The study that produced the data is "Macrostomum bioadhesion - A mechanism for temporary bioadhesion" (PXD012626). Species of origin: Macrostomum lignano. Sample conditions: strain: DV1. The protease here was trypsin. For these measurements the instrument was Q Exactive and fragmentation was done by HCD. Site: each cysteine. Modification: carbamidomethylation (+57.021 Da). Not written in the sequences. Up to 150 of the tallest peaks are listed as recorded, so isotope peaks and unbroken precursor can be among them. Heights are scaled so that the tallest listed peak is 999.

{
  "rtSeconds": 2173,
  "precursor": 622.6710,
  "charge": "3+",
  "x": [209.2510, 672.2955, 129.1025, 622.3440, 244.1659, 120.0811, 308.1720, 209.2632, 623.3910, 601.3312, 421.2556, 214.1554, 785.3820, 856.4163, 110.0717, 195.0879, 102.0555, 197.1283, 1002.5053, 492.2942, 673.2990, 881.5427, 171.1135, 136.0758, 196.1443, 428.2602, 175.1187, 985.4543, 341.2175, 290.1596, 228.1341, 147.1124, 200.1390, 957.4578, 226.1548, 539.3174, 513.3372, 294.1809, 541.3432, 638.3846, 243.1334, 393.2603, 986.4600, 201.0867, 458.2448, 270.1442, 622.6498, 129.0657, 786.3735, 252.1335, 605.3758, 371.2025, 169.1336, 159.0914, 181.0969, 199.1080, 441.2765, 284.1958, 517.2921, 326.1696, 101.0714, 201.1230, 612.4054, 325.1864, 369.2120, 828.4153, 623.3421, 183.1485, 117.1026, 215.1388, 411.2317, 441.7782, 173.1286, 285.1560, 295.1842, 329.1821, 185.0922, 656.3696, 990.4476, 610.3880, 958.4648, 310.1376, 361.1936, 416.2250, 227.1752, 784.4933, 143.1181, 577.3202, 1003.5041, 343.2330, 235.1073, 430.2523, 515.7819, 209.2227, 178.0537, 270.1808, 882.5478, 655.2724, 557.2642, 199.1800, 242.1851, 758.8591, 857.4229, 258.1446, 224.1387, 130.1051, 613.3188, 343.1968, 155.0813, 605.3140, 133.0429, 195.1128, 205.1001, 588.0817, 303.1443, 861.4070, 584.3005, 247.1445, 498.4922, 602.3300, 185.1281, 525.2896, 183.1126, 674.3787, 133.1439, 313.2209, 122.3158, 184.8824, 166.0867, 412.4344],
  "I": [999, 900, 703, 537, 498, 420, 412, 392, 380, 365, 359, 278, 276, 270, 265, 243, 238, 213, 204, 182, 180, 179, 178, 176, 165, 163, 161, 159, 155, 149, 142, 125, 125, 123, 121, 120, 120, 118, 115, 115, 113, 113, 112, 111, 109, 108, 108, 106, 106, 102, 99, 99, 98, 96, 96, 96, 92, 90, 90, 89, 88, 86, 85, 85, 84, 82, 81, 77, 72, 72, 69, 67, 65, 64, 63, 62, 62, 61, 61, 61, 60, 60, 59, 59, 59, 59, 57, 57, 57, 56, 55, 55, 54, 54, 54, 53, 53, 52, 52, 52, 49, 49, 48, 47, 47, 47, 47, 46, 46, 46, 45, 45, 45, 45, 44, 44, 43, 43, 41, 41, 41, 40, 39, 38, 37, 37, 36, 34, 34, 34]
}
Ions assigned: y1 +K (147.11); y2 +P (244.17); y3 +V (343.23); y5 +GL (513.34); y6 +V (612.41); y8 +TA (784.49); y9 +P (881.54); y9^2+ (441.28); b3 +RVD (371.20); b5 +GE (557.26); b6 +D (672.30); b7 +I (785.38); b8 +A (856.42); b9 +E (985.45); y1-H2O (129.10); y2-H2O (226.15); b2-NH3^2+ (120.08); b6-NH3 (655.27); a8 (828.42); a9 (957.46); internal AVG (228.13); internal PTA-H2O (252.13); internal PTA (270.14); internal VGL (270.18); internal TAVG (329.18); internal AVGL (341.22); internal PTAV (369.21); internal PTAVGL (539.32); immonium E (102.06); y1-H2O isotope (130.11); y9^2+ isotope (441.78); b6 isotope (673.30); b8 isotope (857.42); y9 isotope (882.55); a9 isotope (958.46); b9 isotope (986.46)
Top hit: RVDGEDIAEPTAVGLVPK (very high)
Modifications: none | Elemental formula: C81H136N22O28 | Calculated mass: 1864.9894 Da | Intensity explained: 36% | Backbone bonds with an ion: 12 of 17 | Neutral mass: 1864.991 Da | Stretches of unproven order: R1-D3, G4-E5, T11-A12, G14-L15